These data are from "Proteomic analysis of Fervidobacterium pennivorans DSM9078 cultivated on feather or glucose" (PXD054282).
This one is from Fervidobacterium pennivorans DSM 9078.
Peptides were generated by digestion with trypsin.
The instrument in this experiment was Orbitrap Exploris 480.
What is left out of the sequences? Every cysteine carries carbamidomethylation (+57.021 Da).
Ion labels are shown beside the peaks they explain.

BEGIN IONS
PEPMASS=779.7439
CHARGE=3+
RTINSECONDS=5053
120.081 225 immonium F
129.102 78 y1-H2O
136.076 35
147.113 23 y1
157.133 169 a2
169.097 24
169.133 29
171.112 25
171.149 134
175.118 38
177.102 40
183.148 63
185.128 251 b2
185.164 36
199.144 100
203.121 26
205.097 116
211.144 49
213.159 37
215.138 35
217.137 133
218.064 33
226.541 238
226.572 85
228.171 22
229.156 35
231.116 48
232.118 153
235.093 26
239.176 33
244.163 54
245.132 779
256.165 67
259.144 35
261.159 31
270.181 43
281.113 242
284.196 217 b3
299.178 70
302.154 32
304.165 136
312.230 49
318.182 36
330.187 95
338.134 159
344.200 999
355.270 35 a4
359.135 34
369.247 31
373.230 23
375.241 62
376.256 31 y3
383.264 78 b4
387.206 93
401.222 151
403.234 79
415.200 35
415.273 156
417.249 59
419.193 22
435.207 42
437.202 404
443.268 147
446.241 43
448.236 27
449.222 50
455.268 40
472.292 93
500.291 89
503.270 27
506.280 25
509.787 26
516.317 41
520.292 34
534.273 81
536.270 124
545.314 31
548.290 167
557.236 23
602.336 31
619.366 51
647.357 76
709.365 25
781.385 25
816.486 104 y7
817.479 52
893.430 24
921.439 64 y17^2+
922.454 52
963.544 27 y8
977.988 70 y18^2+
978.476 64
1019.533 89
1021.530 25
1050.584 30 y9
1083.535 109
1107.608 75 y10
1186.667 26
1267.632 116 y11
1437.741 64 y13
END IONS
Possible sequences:
- ALVVIGTDMGLCGSFPTEITKK, 99%
Chemical formula: C103H173N25O32S2; Calculated monoisotopic mass: 2336.2120 Da; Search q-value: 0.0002; Organism: Fervidobacterium pennivorans; Neutral mass: 2336.210 Da; Order taken from the database: A1-L2, G6-M9, G10-L11, P16-I19, T20-K21